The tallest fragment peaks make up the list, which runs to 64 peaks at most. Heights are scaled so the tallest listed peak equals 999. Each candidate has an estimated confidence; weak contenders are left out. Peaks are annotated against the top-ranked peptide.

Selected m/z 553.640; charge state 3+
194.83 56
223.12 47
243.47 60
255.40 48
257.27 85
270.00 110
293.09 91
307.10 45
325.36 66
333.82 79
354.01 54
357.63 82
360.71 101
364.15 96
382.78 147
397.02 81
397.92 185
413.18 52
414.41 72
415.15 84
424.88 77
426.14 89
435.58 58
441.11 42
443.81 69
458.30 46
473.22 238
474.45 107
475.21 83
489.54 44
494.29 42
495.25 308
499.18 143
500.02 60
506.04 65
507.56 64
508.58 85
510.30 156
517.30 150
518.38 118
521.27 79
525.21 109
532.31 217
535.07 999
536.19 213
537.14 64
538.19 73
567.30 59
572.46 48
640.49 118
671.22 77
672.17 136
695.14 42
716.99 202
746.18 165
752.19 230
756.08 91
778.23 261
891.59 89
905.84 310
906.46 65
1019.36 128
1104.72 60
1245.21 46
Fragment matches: y4 (414.41) | y8 2+ (441.11) | y9 2+ (506.04) | b9 2+ or y5-NH3 (510.30) | y6 (640.49) | b12 2+ (672.17) | b7 (778.23) | b8 (906.46) | b9 (1019.36)
First choice: FSGEDLEQLLIPIGK
Assignment confidence: 90%
Close rivals: nothing close
Molecular formula: C76H123N17O24
Calculated monoisotopic mass: 1657.8927 Da
Intensity explained: 14%
Bond coverage: 6 of 14
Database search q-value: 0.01
Protein: V/A-type H+-transporting ATPase subunit C (C8U37_101252, A0A2T5IRG5)
Precursor neutral mass: 1657.898 Da

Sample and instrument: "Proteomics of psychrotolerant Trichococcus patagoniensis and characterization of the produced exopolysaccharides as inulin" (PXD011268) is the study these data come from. organism=Trichococcus patagoniensis. Sample details: strain: DSM 18806T; material: cells; treatment: growth at 30 °C; extract: French press lysate, in-gel tryptic digest; fraction: gel slice c. Digestion protease: trypsin. Acquisition: CID on LTQ Orbitrap. MS2 resolution: low (0.5 m/z tolerance).